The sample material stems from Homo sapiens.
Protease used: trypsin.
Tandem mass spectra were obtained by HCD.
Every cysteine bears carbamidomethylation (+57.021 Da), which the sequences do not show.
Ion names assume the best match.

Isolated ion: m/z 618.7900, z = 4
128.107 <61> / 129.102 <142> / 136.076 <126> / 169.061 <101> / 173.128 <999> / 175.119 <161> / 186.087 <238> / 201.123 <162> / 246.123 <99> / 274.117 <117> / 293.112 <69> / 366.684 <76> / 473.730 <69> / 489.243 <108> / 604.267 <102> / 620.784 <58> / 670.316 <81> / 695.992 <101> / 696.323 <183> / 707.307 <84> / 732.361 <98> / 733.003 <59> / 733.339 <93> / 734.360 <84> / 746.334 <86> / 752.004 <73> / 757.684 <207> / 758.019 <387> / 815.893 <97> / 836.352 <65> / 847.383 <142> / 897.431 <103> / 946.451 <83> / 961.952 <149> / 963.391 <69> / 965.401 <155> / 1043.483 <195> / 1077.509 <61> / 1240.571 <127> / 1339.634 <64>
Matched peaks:
* 173.13 = a2
* 758.02 = y18^3
* 1043.48 = y16^2
* 696.32 = y16^3+i
* 201.12 = b2
* 175.12 = y1
* 961.95 = y15^2
* 847.38 = y7
* 1240.57 = y10
* 136.08 = Y immonium
* 489.24 = y4
* 897.43 = y14^2
* 604.27 = y5
* 695.99 = y16^3
* 732.36 = y6
* 815.89 = y13^2
* 734.36 = y12^2
* 946.45 = y8
* 670.32 = y11^2
* 366.68 = y6^2
* 473.73 = y8^2
* 293.11 = Q(deam)Y internal
* 1339.63 = y11
* 1077.51 = y9
* 620.78 = y10^2
Best match: TVGQ(deam)YEYYKVYMVDKDQADR
Estimated confidence: moderate, 70%
Alternative assignments: TVGQYEYYKVYMVDKDQADR selected as M+1 - very weak, 30%
Deamidation and a 13C precursor both add about 1 Da.
Measured neutral mass: 2471.131 Da